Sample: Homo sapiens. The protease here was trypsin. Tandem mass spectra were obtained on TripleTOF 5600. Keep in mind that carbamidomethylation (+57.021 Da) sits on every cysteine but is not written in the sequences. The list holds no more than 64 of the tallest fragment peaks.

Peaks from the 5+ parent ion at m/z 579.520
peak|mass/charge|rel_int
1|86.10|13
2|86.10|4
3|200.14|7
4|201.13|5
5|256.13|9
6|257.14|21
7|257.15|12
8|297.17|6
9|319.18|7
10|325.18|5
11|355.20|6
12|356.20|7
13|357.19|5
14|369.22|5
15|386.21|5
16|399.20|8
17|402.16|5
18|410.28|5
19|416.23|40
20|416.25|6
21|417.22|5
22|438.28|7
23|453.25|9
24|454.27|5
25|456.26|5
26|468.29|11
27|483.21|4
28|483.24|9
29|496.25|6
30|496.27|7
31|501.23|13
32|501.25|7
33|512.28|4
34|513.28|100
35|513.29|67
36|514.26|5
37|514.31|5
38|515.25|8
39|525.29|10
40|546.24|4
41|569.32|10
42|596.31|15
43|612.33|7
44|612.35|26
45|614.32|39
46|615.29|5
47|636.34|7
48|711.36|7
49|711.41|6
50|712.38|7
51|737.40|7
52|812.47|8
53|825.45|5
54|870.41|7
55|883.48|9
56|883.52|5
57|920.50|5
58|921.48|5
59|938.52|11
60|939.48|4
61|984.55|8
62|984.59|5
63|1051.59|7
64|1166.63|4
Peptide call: VGSAADIPINISETDLSLLTATVVPPSGR
Match probability: 0.90
PTMs: none; Molecular formula: C126H213N33O44; Theoretical neutral mass: 2892.5444 Da; Intensity explained: 54%; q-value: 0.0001; Species: Homo sapiens; Observed mass: 2892.564 Da; Order not fixed by the main ion series: V1-A5, I9-N10, S12-L19, S27-R29
Peak identities: 86.10: imm L/I, 201.13: IS internal, 257.14: y5++, 319.18: y3, 356.20: y7++, 386.21: b5, 399.20: y4-NH3, 416.23: y4, 483.21: b6-H2O, 496.25: y5-NH3, 501.23: b6, 513.28: y5, 596.31: b7-H2O, 612.35: y6, 614.32: b7, 711.36: b8, 711.41: y7, 812.47: y8, 883.52: y9, 920.50: b10-H2O, 921.48: b10-NH3, 938.52: b10, 984.55: y10, 1051.59: b11